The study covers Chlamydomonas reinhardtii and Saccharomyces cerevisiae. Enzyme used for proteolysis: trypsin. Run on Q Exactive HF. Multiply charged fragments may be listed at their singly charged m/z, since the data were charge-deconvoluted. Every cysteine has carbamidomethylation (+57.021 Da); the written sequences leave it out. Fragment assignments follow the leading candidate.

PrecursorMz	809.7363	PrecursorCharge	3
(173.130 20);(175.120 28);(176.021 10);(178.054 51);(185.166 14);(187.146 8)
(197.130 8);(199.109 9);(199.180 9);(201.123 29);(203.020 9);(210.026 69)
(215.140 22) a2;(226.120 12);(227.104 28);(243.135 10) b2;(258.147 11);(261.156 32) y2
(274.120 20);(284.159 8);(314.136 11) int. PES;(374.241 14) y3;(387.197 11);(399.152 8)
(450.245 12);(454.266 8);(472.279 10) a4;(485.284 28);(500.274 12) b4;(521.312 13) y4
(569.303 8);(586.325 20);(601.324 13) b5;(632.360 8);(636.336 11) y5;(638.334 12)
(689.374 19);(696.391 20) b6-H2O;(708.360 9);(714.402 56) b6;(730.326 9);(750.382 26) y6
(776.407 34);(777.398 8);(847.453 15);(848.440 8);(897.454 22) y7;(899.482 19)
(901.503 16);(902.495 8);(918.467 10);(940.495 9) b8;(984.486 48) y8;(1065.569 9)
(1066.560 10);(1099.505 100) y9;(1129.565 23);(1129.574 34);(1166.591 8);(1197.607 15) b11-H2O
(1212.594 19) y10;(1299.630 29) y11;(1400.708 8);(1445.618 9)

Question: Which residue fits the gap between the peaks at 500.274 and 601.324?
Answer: The spacing of 101.050 matches threonine (T), whose residue mass is 101.048.

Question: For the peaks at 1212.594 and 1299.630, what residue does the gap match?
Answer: Peak-to-peak difference 87.036; matches serine (S), residue mass 87.032.

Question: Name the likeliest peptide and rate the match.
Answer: IEKETLPESTSLDSFNDFLNK
Match probability: 0.99

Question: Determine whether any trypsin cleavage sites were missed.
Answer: Number missed: 1, directly after K3.

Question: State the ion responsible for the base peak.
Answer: That's y9 at m/z 1099.505, in other words the last 9 residues (DSFNDFLNK), charge 1+.

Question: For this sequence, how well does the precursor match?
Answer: Since the calculated m/z is 809.7357, the error works out to +0.7 ppm.